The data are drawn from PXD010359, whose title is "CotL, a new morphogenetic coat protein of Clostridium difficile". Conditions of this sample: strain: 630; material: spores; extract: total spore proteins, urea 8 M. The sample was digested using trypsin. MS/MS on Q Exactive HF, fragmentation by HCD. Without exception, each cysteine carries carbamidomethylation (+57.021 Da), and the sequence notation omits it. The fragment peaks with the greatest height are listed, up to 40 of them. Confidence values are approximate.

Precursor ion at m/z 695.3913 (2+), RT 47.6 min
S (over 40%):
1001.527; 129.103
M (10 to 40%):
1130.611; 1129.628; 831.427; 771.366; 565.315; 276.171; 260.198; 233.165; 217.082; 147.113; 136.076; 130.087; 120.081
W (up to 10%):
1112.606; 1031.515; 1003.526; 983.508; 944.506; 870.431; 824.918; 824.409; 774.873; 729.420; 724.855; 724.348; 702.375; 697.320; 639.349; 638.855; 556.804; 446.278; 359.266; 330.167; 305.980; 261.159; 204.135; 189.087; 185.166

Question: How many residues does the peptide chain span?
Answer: Length: 12 residues.

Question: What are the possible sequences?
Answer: LFKGIENNDVIK
Match confidence: almost certain
Close rivals: n/a

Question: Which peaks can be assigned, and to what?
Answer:
y1-H2O: 129.103
y9: 1001.527
imm. F: 120.081
a2: 233.165
y10²⁺: 565.315
y1: 147.113
y1-NH3: 130.087
y7: 831.427
FK internal: 276.171
y10: 1129.628
y2: 260.198
y6: 702.375
y8: 944.506
b4: 446.278
y9-H2O: 983.508
b9: 1031.515
a9: 1003.526
y3: 359.266
y10-NH3²⁺: 556.804
b2: 261.159
y11²⁺: 638.855
y10-NH3: 1112.606

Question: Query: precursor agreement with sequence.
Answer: We calculate m/z 695.3905, so the error is +1.2 ppm.

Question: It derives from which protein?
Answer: Anaerobic ribonucleoside triphosphate reductase (nrdD, Q18CJ6), residues 263 to 274.

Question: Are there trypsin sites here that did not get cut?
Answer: 1 missed, following K3.